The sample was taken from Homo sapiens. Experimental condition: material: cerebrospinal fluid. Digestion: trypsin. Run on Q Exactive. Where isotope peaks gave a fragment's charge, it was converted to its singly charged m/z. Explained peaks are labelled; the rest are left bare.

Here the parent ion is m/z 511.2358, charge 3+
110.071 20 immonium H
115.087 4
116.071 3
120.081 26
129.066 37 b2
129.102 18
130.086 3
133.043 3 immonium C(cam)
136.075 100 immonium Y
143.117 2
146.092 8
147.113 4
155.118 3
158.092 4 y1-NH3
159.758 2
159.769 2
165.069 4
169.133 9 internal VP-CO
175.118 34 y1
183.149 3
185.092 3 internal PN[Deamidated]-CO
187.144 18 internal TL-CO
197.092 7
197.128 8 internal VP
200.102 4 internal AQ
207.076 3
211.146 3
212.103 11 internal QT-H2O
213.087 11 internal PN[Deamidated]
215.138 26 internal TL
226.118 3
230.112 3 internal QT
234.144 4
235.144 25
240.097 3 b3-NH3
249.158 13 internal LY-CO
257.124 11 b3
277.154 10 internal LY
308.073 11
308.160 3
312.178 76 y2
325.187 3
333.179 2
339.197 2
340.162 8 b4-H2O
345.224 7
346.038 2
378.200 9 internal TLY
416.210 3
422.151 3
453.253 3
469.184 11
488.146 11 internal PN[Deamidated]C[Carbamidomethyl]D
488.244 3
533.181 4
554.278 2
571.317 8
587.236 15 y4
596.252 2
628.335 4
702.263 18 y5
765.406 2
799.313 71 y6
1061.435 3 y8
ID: GAQTLYVPN[Deamidated]C[Carbamidomethyl]DHR
Reliability: 99%
PTMs: deamidation on N9 and carbamidomethylation on C10
Intensity explained: 73%
Organism: Homo sapiens
Residues whose order the peaks leave open: G1-A2, T4-L5, Y6-V7, C10-D11